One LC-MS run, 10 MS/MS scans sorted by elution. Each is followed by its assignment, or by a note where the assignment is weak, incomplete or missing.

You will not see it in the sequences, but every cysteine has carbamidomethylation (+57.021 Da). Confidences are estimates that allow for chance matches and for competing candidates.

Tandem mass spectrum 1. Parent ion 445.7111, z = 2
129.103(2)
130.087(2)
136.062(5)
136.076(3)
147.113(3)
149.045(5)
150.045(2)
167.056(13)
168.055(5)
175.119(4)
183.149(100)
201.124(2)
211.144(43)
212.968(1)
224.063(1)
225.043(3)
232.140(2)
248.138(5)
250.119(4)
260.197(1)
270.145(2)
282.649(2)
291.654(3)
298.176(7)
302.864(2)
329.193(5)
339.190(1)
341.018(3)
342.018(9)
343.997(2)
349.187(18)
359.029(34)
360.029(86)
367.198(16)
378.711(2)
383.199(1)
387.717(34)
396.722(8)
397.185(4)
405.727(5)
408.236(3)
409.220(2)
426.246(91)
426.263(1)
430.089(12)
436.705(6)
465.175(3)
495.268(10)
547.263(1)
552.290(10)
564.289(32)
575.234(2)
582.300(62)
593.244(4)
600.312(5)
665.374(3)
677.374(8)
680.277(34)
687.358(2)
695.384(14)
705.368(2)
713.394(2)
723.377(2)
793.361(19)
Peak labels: 175.119 (y1 +R), 232.140 (y2 +G), 329.193 (y3 +P), 426.246 (y4 +P), 593.244 (y5 +S(ph)), 680.277 (y6 +S), 793.361 (y7 +L), 397.185 (y7++), 211.144 (b2 +PL), 298.176 (b3 +S), 465.175 (b4 +S(ph)), 408.236 (y4-H2O), 409.220 (y4-NH3), 495.268 (y5-H3PO4), 575.234 (y5-H2O), 248.138 (y5-H3PO4++), 582.300 (y6-H3PO4), 291.654 (y6-H3PO4++), 695.384 (y7-H3PO4), 367.198 (b4-H3PO4), 183.149 (a2), 396.722 (parent-H3PO4++), 436.705 (parent-H2O++), 201.124 (internal LS)
Ranked matches: {"PLSS(ph)PPGR": "near certain"}
Monoisotopic mass: 889.4059 Da
Precursor error: +2.0 ppm
Intensity explained: 58%
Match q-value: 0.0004
Organism: Homo sapiens
Measured neutral mass: 889.408 Da
Residues the ladder does not order: none

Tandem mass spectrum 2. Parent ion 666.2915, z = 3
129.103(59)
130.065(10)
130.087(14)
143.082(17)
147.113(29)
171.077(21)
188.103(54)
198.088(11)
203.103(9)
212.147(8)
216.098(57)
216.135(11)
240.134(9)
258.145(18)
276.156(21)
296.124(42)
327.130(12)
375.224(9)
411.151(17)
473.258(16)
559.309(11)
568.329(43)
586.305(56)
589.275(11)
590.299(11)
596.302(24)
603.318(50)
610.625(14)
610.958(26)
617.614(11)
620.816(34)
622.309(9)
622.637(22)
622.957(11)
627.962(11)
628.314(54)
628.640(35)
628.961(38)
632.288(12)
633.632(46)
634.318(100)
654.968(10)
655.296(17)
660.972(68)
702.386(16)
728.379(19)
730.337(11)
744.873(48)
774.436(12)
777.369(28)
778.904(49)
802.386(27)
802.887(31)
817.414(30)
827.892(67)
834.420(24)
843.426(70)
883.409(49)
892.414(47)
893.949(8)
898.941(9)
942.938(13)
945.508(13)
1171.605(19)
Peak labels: 147.113 (y1 +K), 559.309 (y5), 774.436 (y7 +SK), 744.873 (y13++), 802.386 (y14++ +D), 610.625 (y16+++ +PE), 129.103 (y1-H2O), 130.087 (y1-NH3), 216.135 (y2-H2O), 296.124 (b3-H3PO4), 411.151 (b4-H3PO4), 633.632 (parent-H3PO4+++), 610.958 (y16+++ 13C), 802.887 (y14++ 13C)
Ranked matches: {"S(ph)PEDPCQETVSKPEVSK": "very likely"}
Monoisotopic mass: 1995.8497 Da
Precursor error: +1.5 ppm
Intensity explained: 22%
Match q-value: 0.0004
Organism: Homo sapiens
Measured neutral mass: 1995.853 Da
Residues the ladder does not order: P2-E3, P5-V10, S11-K12, P13-S16

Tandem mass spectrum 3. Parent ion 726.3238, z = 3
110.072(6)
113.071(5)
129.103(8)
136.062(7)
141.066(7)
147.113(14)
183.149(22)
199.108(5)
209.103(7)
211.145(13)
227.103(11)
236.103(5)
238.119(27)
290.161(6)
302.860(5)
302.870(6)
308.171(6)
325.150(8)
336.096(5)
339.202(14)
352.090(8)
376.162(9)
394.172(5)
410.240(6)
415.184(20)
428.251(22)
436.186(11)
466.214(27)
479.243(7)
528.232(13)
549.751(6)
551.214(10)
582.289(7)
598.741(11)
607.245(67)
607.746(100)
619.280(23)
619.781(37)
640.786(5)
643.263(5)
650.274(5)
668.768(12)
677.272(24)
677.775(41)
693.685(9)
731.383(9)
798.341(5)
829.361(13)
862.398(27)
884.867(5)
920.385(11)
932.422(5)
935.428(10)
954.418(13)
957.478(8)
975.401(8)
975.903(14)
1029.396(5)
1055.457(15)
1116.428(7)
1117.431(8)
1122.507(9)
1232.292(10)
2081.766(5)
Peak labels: 147.113 (y1 +K), 428.251 (y4 +PPS), 829.361 (y7 +PHS(ph)), 415.184 (y7++), 1055.457 (y9 +PE), 528.232 (y9++), 640.786 (y12++ +GPA), 798.341 (y15++ +GEE), 211.145 (b2 +PL), 339.202 (b3 +Q), 410.240 (b4 +A), 582.289 (b6 +GD), 954.418 (b10), 1122.507 (b12 +PA), 129.103 (y1-H2O), 731.383 (y7-H3PO4), 957.478 (y9-H3PO4), 479.243 (y9-H3PO4++), 975.401 (y19-NH3++), 183.149 (a2), 110.072 (immonium H), 975.903 (y19-NH3++ 13C)
Ranked matches: {"PLQAGDGEEGPAPEPHS(ph)PPSK": "near certain"}
Monoisotopic mass: 2175.9474 Da
Precursor error: +1.0 ppm
Intensity explained: 29%
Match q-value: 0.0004
Organism: Homo sapiens
Measured neutral mass: 2175.950 Da
Residues the ladder does not order: P1-L2, G5-D6, G7-E9, P11-A12, P13-E14, P15-S17, P18-S20

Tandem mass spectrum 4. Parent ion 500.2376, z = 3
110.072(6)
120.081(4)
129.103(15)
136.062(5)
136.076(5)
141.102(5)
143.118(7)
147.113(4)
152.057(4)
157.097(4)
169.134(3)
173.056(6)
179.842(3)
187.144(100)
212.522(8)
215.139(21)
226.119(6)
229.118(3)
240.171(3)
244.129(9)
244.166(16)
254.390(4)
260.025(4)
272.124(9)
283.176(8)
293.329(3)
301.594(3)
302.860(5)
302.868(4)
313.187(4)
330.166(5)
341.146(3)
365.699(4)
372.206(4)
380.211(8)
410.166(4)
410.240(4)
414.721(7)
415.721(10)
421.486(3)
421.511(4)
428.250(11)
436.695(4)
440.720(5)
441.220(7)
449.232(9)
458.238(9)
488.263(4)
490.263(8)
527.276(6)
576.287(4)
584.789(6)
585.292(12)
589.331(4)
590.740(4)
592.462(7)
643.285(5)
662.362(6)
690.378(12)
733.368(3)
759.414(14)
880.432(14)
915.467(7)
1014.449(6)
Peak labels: 147.113 (y1 +K), 244.166 (y2 +P), 428.250 (y4 +PS), 662.362 (y6 +PH), 759.414 (y7 +P), 380.211 (y7++), 215.139 (b2 +TL), 330.166 (b3 +N(deam)), 129.103 (y1-H2O), 313.187 (y3-H2O), 157.097 (y3-H2O++), 410.240 (y4-H2O), 414.721 (y8-H2O++), 915.467 (y9-H3PO4), 458.238 (y9-H3PO4++), 187.144 (a2), 173.056 (internal N(deam)G), 229.118 (internal LN(deam)), 272.124 (internal N(deam)GV), 110.072 (immonium H)
Ranked matches: {"TLN(deam)GVS(ph)SPPHPSPK": "likely"}
Measured neutral mass: 1497.691 Da

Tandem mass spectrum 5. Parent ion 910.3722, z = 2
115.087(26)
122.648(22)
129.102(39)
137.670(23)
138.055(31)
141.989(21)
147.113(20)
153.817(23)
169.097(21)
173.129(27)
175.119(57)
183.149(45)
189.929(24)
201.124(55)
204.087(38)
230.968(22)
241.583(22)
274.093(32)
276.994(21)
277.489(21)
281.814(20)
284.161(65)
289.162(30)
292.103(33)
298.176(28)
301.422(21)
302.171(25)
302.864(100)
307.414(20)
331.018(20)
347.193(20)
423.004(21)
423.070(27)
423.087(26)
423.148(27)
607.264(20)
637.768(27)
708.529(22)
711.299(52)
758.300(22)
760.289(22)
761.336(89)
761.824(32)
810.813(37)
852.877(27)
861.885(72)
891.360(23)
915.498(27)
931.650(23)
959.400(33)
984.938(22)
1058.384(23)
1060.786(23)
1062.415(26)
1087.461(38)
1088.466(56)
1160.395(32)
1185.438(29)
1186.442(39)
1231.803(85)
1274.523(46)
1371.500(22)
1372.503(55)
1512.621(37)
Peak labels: 175.119 (y1 +R), 607.264 (y5), 761.336 (y7 +PG), 1185.438 (y11), 1371.500 (y13 +GE), 201.124 (b2 +SL), 302.171 (b3 +T), 959.400 (y9-H3PO4), 1087.461 (y11-H3PO4), 284.161 (b3-H2O), 173.129 (a2), 1186.442 (y11 13C)
Ranked matches: {"SLTFGEGAES(ph)PGGQSCR": "near certain"}
Monoisotopic mass: 1818.7244 Da
Precursor error: +3.0 ppm
Intensity explained: 23%
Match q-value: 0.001
Organism: Homo sapiens
Measured neutral mass: 1818.730 Da
Residues the ladder does not order: S1-L2, G5-E6, G7-S10, P11-G12, G13-C16

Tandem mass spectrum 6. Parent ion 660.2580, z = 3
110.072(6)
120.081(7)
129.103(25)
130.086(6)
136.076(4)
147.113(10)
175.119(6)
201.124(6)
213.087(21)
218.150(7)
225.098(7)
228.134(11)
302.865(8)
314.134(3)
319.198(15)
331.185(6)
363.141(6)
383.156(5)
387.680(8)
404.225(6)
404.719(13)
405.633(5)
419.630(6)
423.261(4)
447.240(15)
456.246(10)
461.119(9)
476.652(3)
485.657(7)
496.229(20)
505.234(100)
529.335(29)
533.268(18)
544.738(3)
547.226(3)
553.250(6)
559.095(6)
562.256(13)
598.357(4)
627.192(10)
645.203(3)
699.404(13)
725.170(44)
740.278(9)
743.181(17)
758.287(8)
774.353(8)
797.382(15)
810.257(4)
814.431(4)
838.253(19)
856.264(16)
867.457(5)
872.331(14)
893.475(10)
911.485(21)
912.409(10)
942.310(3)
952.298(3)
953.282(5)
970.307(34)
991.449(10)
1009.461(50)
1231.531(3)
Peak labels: 147.113 (y1 +K), 218.150 (y2 +A), 319.198 (y3 +T), 529.335 (y5 +PI), 797.382 (y7 +TS(ph)), 912.409 (y8 +D), 1009.461 (y9 +P), 505.234 (y9++), 562.256 (y10++ +N), 225.098 (b2 +SH), 559.095 (b4 +S(ph)S(ph)), 743.181 (b6 +PS), 856.264 (b7 +L), 970.307 (b8 +N), 485.657 (b8++), 129.103 (y1-H2O), 130.086 (y1-NH3), 201.124 (y2-NH3), 598.357 (y6-H3PO4), 699.404 (y7-H3PO4), 814.431 (y8-H3PO4), 911.485 (y9-H3PO4), 991.449 (y9-H2O), 456.246 (y9-H3PO4++), 496.229 (y9-H2O++), 553.250 (y10-H2O++), 461.119 (b4-H3PO4), 645.203 (b6-H3PO4), 725.170 (b6-H2O), 758.287 (b7-H3PO4), 838.253 (b7-H2O), 419.630 (b7-H2O++), 872.331 (b8-H3PO4), 952.298 (b8-H2O), 953.282 (b8-NH3), 476.652 (b8-H2O++), 942.310 (a8), 213.087 (internal PD), 228.134 (internal LN), 314.134 (internal PDT), 110.072 (immonium H)
Ranked matches: {"SHS(ph)S(ph)PSLNPDTS(ph)PITAK": "very likely"}
Monoisotopic mass: 1977.7523 Da
Precursor error: -0.1 ppm
Intensity explained: 79%
Organism: Homo sapiens
Measured neutral mass: 1977.752 Da
Residues the ladder does not order: S1-H2, P5-S6, T11-S12, P13-I14

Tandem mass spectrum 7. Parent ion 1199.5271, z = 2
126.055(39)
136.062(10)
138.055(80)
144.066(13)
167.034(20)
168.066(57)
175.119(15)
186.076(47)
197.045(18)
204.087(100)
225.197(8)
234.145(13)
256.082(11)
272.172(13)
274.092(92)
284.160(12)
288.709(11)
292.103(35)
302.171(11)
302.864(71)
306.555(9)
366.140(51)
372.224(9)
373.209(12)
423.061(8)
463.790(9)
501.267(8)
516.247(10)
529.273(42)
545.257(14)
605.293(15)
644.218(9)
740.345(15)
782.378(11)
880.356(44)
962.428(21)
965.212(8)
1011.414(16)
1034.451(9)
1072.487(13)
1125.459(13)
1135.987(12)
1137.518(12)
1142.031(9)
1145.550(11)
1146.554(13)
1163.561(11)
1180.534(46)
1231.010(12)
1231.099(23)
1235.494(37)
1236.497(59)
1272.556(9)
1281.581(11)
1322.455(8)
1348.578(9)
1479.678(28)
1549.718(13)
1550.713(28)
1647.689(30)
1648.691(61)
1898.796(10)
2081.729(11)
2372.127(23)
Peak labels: 175.119 (y1 +R), 529.273 (y4 +PQE), 880.356 (y7 +PSS(ph)), 1235.494 (y10 +PEE), 1348.578 (y11 +L), 1647.689 (y14 +PSD), 302.171 (b3 +STL), 373.209 (b4 +A), 501.267 (b5 +Q), 1163.561 (b11), 782.378 (y7-H3PO4), 1137.518 (y10-H3PO4), 1549.718 (y14-H3PO4), 284.160 (b3-H2O), 1145.550 (b11-H2O), 1146.554 (b11-H2O 13C)
Ranked matches: {"STLAQSYPSDLPEEPSS(ph)PQER": "likely", "STLAQSYPSDLPEEPS(ph)SPQER": "long shot"}
Organism: Homo sapiens
Measured neutral mass: 2397.040 Da

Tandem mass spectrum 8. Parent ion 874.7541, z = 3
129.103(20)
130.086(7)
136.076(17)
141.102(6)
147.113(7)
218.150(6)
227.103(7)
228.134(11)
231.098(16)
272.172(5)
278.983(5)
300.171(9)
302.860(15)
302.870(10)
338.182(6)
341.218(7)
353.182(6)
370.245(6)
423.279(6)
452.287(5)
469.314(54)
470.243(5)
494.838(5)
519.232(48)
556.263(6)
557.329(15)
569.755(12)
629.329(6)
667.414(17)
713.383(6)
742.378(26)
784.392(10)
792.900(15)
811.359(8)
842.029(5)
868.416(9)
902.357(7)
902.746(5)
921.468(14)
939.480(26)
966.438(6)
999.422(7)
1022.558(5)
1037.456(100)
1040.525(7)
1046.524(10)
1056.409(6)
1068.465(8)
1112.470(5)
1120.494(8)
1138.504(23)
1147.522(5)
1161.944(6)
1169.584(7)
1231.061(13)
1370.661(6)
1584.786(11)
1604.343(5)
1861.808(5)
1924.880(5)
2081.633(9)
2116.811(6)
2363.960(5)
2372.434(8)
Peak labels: 147.113 (y1 +K), 218.150 (y2 +A), 557.329 (y5 +PEL), 811.359 (y7 +SS(ph)), 1037.456 (y9 +PE), 519.232 (y9++), 1138.504 (y10 +T), 569.755 (y10++), 370.245 (b3 +KLQ), 469.314 (b4 +V), 667.414 (b6 +PT), 1022.558 (b9 +PEE), 1169.584 (b10 +M(ox)), 1370.661 (b12 +SN), 742.378 (b13++ +L), 1584.786 (b14 +T), 792.900 (b14++), 129.103 (y1-H2O), 130.086 (y1-NH3), 713.383 (y7-H3PO4), 939.480 (y9-H3PO4), 470.243 (y9-H3PO4++), 1040.525 (y10-H3PO4), 1120.494 (y10-H2O), 1068.465 (y19-NH3++), 452.287 (b4-NH3), 784.392 (b14-NH3++), 868.416 (parent-H2O+++), 227.103 (internal PE), 228.134 (internal QV), 341.218 (internal LQV)
Ranked matches: {"KLQVPTPEEM(ox)SNLTPESS(ph)PELAK at M+1": "likely", "KLQVPTPEEM(ox)SNLTPES(ph)SPELAK at M+1": "long shot"}
Organism: Homo sapiens
Measured neutral mass: 2621.240 Da (M+1 peak)

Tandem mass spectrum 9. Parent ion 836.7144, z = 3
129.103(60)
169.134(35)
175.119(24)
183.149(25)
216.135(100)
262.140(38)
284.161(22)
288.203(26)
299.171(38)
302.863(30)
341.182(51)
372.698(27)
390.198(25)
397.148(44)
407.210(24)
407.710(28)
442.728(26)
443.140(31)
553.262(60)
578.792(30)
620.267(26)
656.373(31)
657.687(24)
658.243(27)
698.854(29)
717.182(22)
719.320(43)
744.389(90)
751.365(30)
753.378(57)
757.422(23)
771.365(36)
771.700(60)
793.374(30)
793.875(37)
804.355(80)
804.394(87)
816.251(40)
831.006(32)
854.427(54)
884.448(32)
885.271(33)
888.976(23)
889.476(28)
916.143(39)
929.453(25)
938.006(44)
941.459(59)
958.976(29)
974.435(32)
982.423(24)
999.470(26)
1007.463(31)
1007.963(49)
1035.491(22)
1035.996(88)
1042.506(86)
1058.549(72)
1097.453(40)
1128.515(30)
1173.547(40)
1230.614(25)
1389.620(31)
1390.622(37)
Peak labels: 656.373 (y6), 757.422 (y7 +T), 1058.549 (y10 +TAE), 929.453 (y17++), 1035.491 (y19++ +PD), 341.182 (b4-H3PO4), 553.262 (b6-H3PO4), 620.267 (b12-H3PO4++)
Ranked matches: {"ASLS(ph)PDASDFEHITAETPSRPLS": "likely", "AS(ph)LSPDASDFEHITAETPSRPLS": "long shot"}
Organism: Homo sapiens
Measured neutral mass: 2507.121 Da

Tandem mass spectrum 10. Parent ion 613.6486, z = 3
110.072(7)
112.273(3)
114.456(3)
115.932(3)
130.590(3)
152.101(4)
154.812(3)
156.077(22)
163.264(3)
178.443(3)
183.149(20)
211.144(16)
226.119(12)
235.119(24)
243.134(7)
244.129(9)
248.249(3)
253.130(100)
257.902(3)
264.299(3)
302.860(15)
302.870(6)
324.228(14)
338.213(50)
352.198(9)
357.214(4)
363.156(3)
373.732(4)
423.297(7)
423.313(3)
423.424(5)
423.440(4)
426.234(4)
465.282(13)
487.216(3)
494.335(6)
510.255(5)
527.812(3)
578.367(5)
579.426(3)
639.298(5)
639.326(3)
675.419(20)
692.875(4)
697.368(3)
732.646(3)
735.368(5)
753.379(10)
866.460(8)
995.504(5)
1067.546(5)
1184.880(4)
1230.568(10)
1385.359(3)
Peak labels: 156.077 (y1 +H), 253.130 (y2 +P), 352.198 (y3 +V), 465.282 (y4 +L), 578.367 (y5 +I), 675.419 (y6 +P), 338.213 (y6++), 373.732 (y7++ +A), 244.129 (b3 +GSV), 357.214 (b4 +I), 235.119 (y2-H2O), 692.875 (y13-H3PO4++), 226.119 (b3-H2O), 426.234 (b5-H3PO4), 753.379 (b8-H3PO4), 866.460 (b9-H3PO4), 995.504 (b10-H3PO4), 183.149 (internal PI-CO), 211.144 (internal PI), 243.134 (internal EL), 324.228 (internal PIL), 423.297 (internal PILV), 110.072 (immonium H)
Ranked matches: {"GSVIS(ph)PTELEAPILVPH": "very likely", "GSVISPT(ph)ELEAPILVPH": "long shot"}
Monoisotopic mass: 1837.9227 Da
Precursor error: +0.7 ppm
Intensity explained: 73%
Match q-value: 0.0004
Organism: Homo sapiens
Measured neutral mass: 1837.924 Da
Residues the ladder does not order: G1-V3, S5-E10

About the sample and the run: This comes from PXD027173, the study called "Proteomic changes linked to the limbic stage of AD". This sample is of Homo sapiens origin. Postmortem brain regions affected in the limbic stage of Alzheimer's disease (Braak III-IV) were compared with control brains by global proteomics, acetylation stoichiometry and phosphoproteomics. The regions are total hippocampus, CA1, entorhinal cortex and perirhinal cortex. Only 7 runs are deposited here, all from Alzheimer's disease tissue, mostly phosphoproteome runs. Recorded for this sample: material: brain tissue, entorhinal cortex; clinical group: Alzheimer's disease (Braak stage III-IV); extract: Fe(III)-IMAC phosphopeptide enrichment. The digest was prepared with trypsin. Note that the data were acquired on Q Exactive HF with HCD fragmentation.